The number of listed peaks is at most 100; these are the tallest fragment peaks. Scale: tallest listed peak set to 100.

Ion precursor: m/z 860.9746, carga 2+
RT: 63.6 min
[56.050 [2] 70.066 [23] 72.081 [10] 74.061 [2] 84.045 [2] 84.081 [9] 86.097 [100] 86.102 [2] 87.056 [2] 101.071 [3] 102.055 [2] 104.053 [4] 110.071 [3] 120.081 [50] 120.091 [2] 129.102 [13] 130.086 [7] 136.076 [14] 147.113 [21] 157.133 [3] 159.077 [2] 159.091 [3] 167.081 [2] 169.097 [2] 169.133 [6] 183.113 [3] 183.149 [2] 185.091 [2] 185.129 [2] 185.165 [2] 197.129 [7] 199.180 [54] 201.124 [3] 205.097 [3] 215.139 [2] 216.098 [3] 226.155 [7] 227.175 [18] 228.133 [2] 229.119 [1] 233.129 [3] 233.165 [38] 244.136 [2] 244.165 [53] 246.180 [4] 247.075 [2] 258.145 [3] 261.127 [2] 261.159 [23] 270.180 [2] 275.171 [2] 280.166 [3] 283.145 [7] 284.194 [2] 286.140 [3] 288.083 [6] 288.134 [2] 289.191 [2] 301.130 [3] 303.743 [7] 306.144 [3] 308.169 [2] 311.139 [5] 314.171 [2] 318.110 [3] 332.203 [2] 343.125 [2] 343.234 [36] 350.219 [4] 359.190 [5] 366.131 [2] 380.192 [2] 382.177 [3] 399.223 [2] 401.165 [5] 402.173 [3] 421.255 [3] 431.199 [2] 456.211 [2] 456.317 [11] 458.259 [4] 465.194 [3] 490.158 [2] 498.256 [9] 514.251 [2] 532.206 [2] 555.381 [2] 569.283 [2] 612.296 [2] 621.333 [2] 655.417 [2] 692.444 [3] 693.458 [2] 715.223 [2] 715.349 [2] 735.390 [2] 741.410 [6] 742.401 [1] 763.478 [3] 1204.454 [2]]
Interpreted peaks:
86.097 → imm. L/I
199.180 → a(2)
343.234 → y(3)
70.066 → imm. P
147.113 → y(1)
227.175 → b(2)
129.102 → y(1)-H2O
456.317 → y(4)
72.081 → imm. V
84.081 → imm. K-NH3
130.086 → y(1)-NH3
197.129 → internal PV
169.133 → internal PV-CO
288.083 → internal GDD
401.165 → internal LGDD
104.053 → imm. M
350.219 → internal HVL
246.180 → y(2)
110.071 → imm. H
286.140 → internal LGD
692.444 → y(6)
318.110 → internal DMA
763.478 → y(7)
421.255 → internal LAHV
157.133 → internal LA-CO
185.129 → internal LA
102.055 → imm. E
399.223 → b(4)
514.251 → b(5)
555.381 → y(5)
284.194 → b(3)
247.075 → internal DM
84.045 → imm. E-H2O
314.171 → internal AEL
308.169 → internal AHV
Likeliest peptide: LLGDDMAELAHVLPVK, probability 0.90
Modified residues: none | Elemental formula: C77H129N19O23S | Monoisotopic mass: 1719.9229 Da | Mass error: +6.8 ppm | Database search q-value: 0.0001 | Protein match: Aspartate-semialdehyde dehydrogenase (asd, A0A3F3GXW5) | Protein's organism: Fructobacillus tropaeoli | Measured neutral mass: 1719.935 Da

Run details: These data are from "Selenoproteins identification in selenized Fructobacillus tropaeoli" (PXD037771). Sample source (organism): Fructobacillus tropaeoli. Recorded for this sample: strain: CRL 2034; material: cell-free extract; medium: MRSf; time: 24 h growth; extract: size-exclusion chromatography selenium peak fraction, trypsin digest. Protein digestion was performed with trypsin. MS instrument: Q Exactive HF | fragmentation: HCD.